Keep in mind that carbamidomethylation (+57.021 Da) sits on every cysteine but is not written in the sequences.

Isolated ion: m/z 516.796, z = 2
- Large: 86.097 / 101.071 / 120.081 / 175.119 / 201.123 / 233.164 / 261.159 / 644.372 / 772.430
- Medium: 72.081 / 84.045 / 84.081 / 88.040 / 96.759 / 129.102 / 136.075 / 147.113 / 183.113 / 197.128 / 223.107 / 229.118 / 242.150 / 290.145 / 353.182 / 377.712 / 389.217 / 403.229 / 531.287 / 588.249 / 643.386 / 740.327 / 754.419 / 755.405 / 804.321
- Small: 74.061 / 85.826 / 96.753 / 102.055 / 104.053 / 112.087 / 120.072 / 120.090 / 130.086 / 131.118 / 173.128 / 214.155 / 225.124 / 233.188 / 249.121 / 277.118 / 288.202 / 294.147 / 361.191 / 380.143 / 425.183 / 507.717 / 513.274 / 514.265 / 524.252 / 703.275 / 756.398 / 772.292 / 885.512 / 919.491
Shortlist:
  FLQLQIDR [almost certain, 99%]
Share of listed intensity explained: 79%
From protein: Uncharacterized protein (TRIADDRAFT_60038, B3S747)
Observed mass: 1031.577 Da
Explained peaks: imm. Q-NH3 (84.045), imm. L/I (86.097), imm. D (88.040), imm. Q (101.071), imm. R-NH3 (112.087), imm. F (120.081), y1+ (175.119), int ID-CO (201.123), int LQ-CO (214.155), int ID (229.118), a2+ (233.164), int LQ (242.150), b2+ (261.159), y2+ (290.145), y6-H2O++ (377.712), b3+ (389.217), y3+ (403.229), y4-H2O+ (513.274), y4-NH3+ (514.265), y4+ (531.287), y5+ (644.372), y6-H2O+ (754.419), y6-NH3+ (755.405), y6+ (772.430), y7+ (885.512)

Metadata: Material from Trichoplax sp. H2 was analysed. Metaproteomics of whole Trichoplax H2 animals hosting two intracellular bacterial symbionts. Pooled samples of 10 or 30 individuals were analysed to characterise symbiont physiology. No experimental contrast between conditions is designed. Experimental condition: material: whole animals. The sample was digested using trypsin. Peptides were fragmented with HCD and the spectra were recorded on Q Exactive.